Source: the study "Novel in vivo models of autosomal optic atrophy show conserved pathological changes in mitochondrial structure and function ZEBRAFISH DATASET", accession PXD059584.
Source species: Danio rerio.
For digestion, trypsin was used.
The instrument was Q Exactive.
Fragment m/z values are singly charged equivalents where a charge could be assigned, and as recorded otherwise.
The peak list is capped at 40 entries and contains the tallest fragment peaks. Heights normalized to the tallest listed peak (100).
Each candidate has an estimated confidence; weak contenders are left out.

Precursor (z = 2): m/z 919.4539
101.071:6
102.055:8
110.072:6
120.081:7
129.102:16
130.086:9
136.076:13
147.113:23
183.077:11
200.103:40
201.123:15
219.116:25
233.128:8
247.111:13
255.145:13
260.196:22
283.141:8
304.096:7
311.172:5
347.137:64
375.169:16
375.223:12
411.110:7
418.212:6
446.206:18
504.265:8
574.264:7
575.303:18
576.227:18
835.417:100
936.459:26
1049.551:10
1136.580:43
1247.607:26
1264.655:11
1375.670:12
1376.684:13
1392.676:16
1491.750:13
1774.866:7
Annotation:
147.113 y1 +K
260.196 y2 +L
375.223 y3 +D
504.265 y4 +E
575.303 y5 +A
835.417 y7 +PY
936.459 y8 +T
1049.551 y9 +L
1136.580 y10 +S
200.103 b2 +AQ
347.137 b3 +M[Oxidation]
446.206 b4 +V
574.264 b5 +Q
129.102 y1-H2O
130.086 y1-NH3
1247.607 y11-NH3
1375.670 y12-NH3
183.077 b2-NH3
283.141 b3-CH4SO
418.212 a4
201.123 internal-SL
219.116 internal-M[Oxidation]V-CO
247.111 internal-M[Oxidation]V
375.169 internal-QM[Oxidation]V
576.227 internal-PYAED
101.071 imm Q
102.055 imm E
136.076 imm Y
1376.684 y12-NH3 M+1
Candidates:
  AQM[Oxidation]VQQSLTPYAEDLK (secure, 99%)
Elemental formula: C79H128N20O28S
Matched intensity: 86%
Cleavages seen: 13 of 15
Taxon: Danio rerio
Measured neutral mass: 1836.893 Da